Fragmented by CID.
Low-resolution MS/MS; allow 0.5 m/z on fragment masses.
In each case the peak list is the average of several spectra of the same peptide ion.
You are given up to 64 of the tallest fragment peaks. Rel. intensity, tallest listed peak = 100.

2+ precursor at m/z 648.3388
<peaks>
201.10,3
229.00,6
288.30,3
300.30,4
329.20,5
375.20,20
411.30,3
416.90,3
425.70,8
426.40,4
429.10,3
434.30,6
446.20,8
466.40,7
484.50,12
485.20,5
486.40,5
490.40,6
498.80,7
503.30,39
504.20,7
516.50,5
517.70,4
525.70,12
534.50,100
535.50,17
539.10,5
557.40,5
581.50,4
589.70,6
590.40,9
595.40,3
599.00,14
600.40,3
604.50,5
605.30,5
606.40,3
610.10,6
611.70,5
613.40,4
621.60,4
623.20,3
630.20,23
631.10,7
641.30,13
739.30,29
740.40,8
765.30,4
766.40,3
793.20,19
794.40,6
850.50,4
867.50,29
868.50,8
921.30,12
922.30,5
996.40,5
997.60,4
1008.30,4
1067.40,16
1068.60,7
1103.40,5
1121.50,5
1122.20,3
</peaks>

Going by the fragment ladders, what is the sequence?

The precursor is at m/z 648.3388, its charge is 2+, and its neutral mass is 1294.663 Da.

Starting from water plus a proton (19.018), the y series reads from the C-terminus:
y 375.20: +356.18 = a stretch of undetermined residues
y 503.30: +128.10 = K/Q
y 739.30: +236.00 = perhaps H + V (order unknown)
y 867.50: +128.20 = K/Q
y 996.40: +128.90 = E
y 1067.40: +71.00 = A
Remainder from the last y ion to MH+: 228.27 = perhaps D + L/I, or E + V, or M + P, or N + N (order unknown)

b series from the N-terminal end, starting value H+ (1.007):
b2 229.00: +227.99 = perhaps D + L/I, or E + V, or M + P, or N + N (order unknown)
b4 429.10: +200.10 = perhaps A + E, or C + P, or L/I + S, or T + V (order unknown)
b 793.20: +364.10 = a stretch of undetermined residues
b 921.30: +128.10 = K/Q
b 1008.30: +87.00 = S
b 1121.50: +113.20 = L/I
MH+ - H2O - last b ion: 156.16 = R

These singly charged ions give only part of the sequence: [gap 227.99]AE(K/Q)[gap 236.00](K/Q)SLR. Any L could be I.

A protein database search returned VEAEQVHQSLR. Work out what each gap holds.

The gap of 227.99 is VE, calculated 228.111.
The gap of 236.00 is VH, calculated 236.127.
The peptide's calculated mass is 1294.663 Da.

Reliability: confident, 99%
Identified fragments:
  375.20 y3
  503.30 y4
  739.30 y6
  867.50 y7
  996.40 y8
  1067.40 y9
  534.50 y9^2
  599.00 y10^2
  229.00 b2
  429.10 b4
  793.20 b7
  921.30 b8
  1008.30 b9
  1121.50 b10
  485.20 y4-18
  623.20 y5-17
  539.10 b5-18
  1103.40 b10-18
  201.10 a2
  765.30 a7
  504.20 y4 M+1
  740.40 y6 M+1
  868.50 y7 M+1
  922.30 b8 M+1
  997.60 y8 M+1
  1068.60 y9 M+1